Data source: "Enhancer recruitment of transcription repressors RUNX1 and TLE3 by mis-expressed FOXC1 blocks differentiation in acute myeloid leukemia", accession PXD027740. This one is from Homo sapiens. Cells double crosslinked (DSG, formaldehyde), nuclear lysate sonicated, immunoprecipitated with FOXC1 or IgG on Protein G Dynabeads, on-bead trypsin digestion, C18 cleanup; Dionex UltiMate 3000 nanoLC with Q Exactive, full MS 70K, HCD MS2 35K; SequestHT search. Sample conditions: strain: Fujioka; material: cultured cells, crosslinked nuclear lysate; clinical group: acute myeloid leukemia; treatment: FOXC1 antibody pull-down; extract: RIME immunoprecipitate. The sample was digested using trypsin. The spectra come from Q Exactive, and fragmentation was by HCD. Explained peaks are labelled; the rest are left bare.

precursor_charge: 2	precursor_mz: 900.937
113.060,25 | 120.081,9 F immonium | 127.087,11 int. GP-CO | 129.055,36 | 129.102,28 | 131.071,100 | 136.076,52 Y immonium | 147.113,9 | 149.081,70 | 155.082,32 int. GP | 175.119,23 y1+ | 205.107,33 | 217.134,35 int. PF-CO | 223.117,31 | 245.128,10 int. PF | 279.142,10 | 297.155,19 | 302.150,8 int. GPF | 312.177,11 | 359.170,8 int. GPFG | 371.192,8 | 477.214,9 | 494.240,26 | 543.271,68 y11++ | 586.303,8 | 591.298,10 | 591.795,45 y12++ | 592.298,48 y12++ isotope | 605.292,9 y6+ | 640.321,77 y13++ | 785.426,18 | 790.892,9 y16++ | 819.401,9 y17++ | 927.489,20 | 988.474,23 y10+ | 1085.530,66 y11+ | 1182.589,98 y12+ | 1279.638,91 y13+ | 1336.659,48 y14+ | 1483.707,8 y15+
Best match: YGPFGPPPPSQASSGQAR (0.99)
Explained intensity: 63% | Backbone bonds with an ion: 10 of 17 | Protein: Wilms tumor protein (WT1, P19544) | Protein positions: 109-126 | Protein's organism: Homo sapiens | Observed mass: 1799.859 Da | Residues whose order the peaks leave open: P9-A12, S13-A17